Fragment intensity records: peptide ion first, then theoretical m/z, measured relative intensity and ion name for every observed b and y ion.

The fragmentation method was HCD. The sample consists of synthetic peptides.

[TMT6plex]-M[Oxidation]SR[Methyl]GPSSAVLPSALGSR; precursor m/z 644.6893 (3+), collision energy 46
(175.119, 589) "y1"
(319.172, 130) "y3"
(344.193, 80) "y7++"
(432.257, 160) "y4"
(503.294, 220) "y5"
(517.269, 70) "b8++"
(566.803, 100) "b9++"
(590.326, 320) "y6"
(623.345, 90) "b10++"
(687.378, 999) "y7"
(734.915, 120) "y15++"
(778.431, 90) "y16++"
(800.462, 240) "y8"
(899.531, 110) "y9"
(970.568, 170) "y10"
(1298.706, 70) "y14"

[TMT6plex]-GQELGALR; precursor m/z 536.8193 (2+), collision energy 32
(175.119, 929) "y1"
(287.192, 80) "b1"
(288.203, 40) "y2"
(329.698, 10) "y6++"
(359.240, 30) "y3"
(393.727, 20) "y7++"
(415.250, 100) "b2"
(416.262, 80) "y4"
(529.346, 470) "y5"
(544.293, 549) "b3"
(657.377, 220) "b4"
(658.388, 130) "y6"
(714.398, 360) "b5"
(785.435, 999) "b6"
(786.447, 320) "y7"
(898.520, 519) "b7"

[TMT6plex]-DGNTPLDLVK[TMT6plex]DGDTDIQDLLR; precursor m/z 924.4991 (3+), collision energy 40
(175.119, 729) "y1"
(288.203, 100) "y2"
(345.197, 430) "b1"
(401.287, 979) "y3"
(402.219, 140) "b2"
(516.262, 509) "b3"
(617.309, 679) "b4"
(644.373, 80) "y5"
(714.362, 30) "b5"
(756.445, 120) "b10++"
(757.457, 999) "y6"
(809.436, 90) "y12++"
(813.959, 270) "b11++"
(827.446, 120) "b6"
(842.470, 50) "b12++"
(858.970, 70) "y13++"
(872.484, 80) "y7"
(899.983, 190) "b13++"
(915.512, 270) "y14++"
(942.473, 939) "b7"
(950.507, 20) "b14++"
(973.531, 669) "y8"
(1008.020, 350) "b15++"
(1029.568, 20) "y16++"
(1055.557, 220) "b8"
(1064.562, 30) "b16++"
(1078.094, 110) "y17++"
(1088.558, 40) "y9"
(1128.592, 90) "b17++"
(1145.580, 679) "y10"
(1154.625, 130) "b9"
(1185.639, 30) "y19++"
(1186.105, 140) "b18++"
(1214.150, 50) "y20++"
(1260.607, 230) "y11"
(1299.189, 60) "b20++"
(1617.865, 70) "y12"
(1716.933, 40) "y13"

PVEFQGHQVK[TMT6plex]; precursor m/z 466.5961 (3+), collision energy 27
(197.128, 190) "b2"
(326.171, 60) "b3"
(370.734, 60) "y4++"
(376.276, 280) "y1"
(398.193, 30) "b7++"
(399.245, 70) "y5++"
(462.222, 100) "b8++"
(463.274, 90) "y6++"
(473.239, 10) "b4"
(475.344, 210) "y2"
(536.809, 250) "y7++"
(601.330, 999) "y8++"
(603.403, 170) "y3"
(650.864, 480) "y9++"
(658.320, 20) "b6"
(740.462, 20) "y4"
(795.378, 20) "b7"
(797.483, 30) "y5"

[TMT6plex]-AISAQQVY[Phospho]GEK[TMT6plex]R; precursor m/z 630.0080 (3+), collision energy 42
(175.119, 739) "y1"
(266.692, 629) "y2++"
(301.207, 999) "b1"
(331.213, 50) "y3++"
(359.724, 180) "y4++"
(414.291, 679) "b2"
(481.239, 140) "y5++"
(501.323, 759) "b3"
(530.773, 100) "y6++"
(532.377, 220) "y2"
(572.361, 939) "b4"
(694.350, 110) "y9++"
(700.419, 819) "b5"
(718.441, 180) "y4"
(737.866, 280) "y10++"
(794.408, 170) "y11++"
(828.478, 470) "b6"
(857.453, 250) "b11++"
(961.471, 150) "y5"
(1060.539, 100) "y6"
(1170.576, 60) "b8"
(1356.640, 40) "b10"
(1474.725, 40) "y10"

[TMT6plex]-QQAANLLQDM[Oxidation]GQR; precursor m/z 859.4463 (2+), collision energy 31
(175.119, 500) "y1"
(358.229, 999) "b1"
(360.199, 333) "y3"
(486.287, 666) "b2"
(507.234, 833) "y4"
(557.324, 500) "b3"
(628.362, 500) "b4"
(742.405, 500) "b5"
(855.489, 500) "b6"
(968.573, 500) "b7"
(1096.631, 166) "b8"
(1211.658, 666) "b9"

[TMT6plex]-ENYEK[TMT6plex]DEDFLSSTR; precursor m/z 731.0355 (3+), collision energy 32
(175.119, 330) "y1"
(359.213, 140) "b1"
(363.199, 30) "y3"
(450.231, 40) "y4"
(473.256, 90) "b2"
(561.813, 100) "b5++"
(619.327, 440) "b6++"
(636.319, 50) "b3"
(683.848, 80) "b7++"
(710.383, 559) "y6"
(713.872, 160) "y10++"
(741.362, 999) "b8++"
(765.362, 100) "b4"
(778.394, 40) "y11++"
(814.896, 260) "b9++"
(825.410, 100) "y7"
(859.925, 90) "y12++"
(871.438, 190) "b10++"
(914.954, 50) "b11++"
(916.947, 150) "y13++"
(954.453, 210) "y8"
(958.470, 70) "b12++"
(1069.480, 70) "y9"

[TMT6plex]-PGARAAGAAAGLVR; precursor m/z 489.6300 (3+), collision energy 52
(175.119, 999) "y1"
(258.169, 20) "y5++"
(274.187, 80) "y2"
(306.195, 100) "b4++"
(384.244, 330) "b2"
(387.271, 30) "y3"
(393.235, 10) "y9++"
(405.743, 50) "b7++"
(441.261, 210) "b8++"
(444.293, 140) "y4"
(455.282, 230) "b3"
(476.780, 200) "b9++"
(512.298, 100) "b10++"
(515.330, 120) "y5"
(540.809, 70) "b11++"
(586.367, 90) "y6"
(611.383, 20) "b4"
(657.404, 40) "y7"
(714.426, 90) "y8"
(785.463, 80) "y9"
(810.478, 10) "b7"
(856.500, 90) "y10"
(881.515, 40) "b8"
(952.553, 20) "b9"
(1080.611, 30) "b11"

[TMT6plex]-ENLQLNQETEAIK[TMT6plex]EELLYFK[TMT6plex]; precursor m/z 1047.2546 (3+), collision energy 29
(376.276, 500) "y1"
(523.344, 500) "y2"
(686.407, 999) "y3"
(714.398, 500) "b4"
(799.492, 500) "y4"
(856.524, 500) "y10++"
(985.552, 500) "b13++"
(1114.594, 500) "b15++"
(1171.136, 999) "b16++"
(1213.683, 500) "y16++"
(1227.678, 999) "b17++"
(1309.210, 500) "b18++"

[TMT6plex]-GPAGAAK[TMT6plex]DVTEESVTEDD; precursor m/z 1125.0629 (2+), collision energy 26
(249.072, 10) "y2"
(287.192, 90) "b1"
(455.282, 60) "b3"
(479.162, 40) "y4"
(512.303, 30) "b4"
(578.230, 20) "y5"
(583.340, 50) "b5"
(613.369, 100) "b9++"
(654.377, 40) "b6"
(663.893, 100) "b10++"
(665.262, 20) "y6"
(728.414, 200) "b11++"
(792.935, 440) "b12++"
(794.305, 20) "y7"
(836.451, 360) "b13++"
(885.986, 709) "b14++"
(936.509, 410) "b15++"
(981.971, 40) "y17++"
(1001.031, 470) "b16++"
(1011.635, 40) "b7"
(1024.395, 30) "y9"
(1058.544, 999) "b17++"
(1126.662, 140) "b8"
(1225.730, 50) "b9"
(1326.778, 20) "b10"
(1455.821, 30) "b11"
(1595.749, 10) "y12"
(1671.895, 10) "b13"

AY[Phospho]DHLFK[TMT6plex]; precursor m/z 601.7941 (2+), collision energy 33
(315.074, 40) "b2"
(376.276, 410) "y1"
(387.247, 260) "y4++"
(430.101, 100) "b3"
(444.761, 110) "y5++"
(523.344, 999) "y2"
(566.276, 80) "y6++"
(567.160, 390) "b4"
(636.428, 460) "y3"
(680.244, 170) "b5"
(773.487, 50) "y4"
(827.312, 30) "b6"
(888.514, 20) "y5"

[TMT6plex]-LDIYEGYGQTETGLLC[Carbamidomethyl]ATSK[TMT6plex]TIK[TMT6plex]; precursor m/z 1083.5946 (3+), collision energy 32
(343.254, 450) "b1"
(376.276, 999) "y1"
(458.281, 939) "b2"
(474.336, 110) "y4++"
(489.360, 250) "y2"
(517.852, 100) "y5++"
(568.376, 130) "y6++"
(571.365, 599) "b3"
(590.407, 270) "y3"
(603.895, 290) "y7++"
(683.910, 380) "y8++"
(734.429, 420) "b4"
(740.452, 320) "y9++"
(825.505, 340) "y11++"
(863.471, 669) "b5"
(876.029, 450) "y12++"
(920.493, 290) "b6"
(940.550, 160) "y13++"
(991.074, 150) "y14++"
(1034.697, 130) "y5"
(1135.745, 290) "y6"
(1140.578, 170) "b8"
(1193.656, 529) "y18++"
(1206.782, 180) "y7"
(1258.177, 240) "y19++"
(1268.636, 250) "b9"
(1330.188, 140) "b20++"
(1339.709, 390) "y20++"
(1366.813, 370) "y8"
(1380.712, 140) "b21++"
(1396.251, 340) "y21++"
(1479.897, 180) "y9"

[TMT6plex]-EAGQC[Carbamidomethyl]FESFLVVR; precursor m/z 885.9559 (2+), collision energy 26
(175.119, 879) "y1"
(274.187, 190) "y2"
(359.213, 999) "b1"
(373.256, 160) "y3"
(430.250, 569) "b2"
(486.340, 90) "y4"
(487.271, 270) "b3"
(615.330, 450) "b4"
(633.408, 110) "y5"
(720.440, 869) "y6"
(775.361, 260) "b5"
(849.483, 120) "y7"
(922.429, 110) "b6"
(996.551, 230) "y8"
(1051.472, 749) "b7"
(1138.504, 210) "b8"
(1156.582, 330) "y9"
(1285.572, 320) "b9"
(1341.662, 470) "y11"
(1398.656, 300) "b10"
(1412.699, 749) "y12"
(1497.724, 280) "b11"
(1596.793, 370) "b12"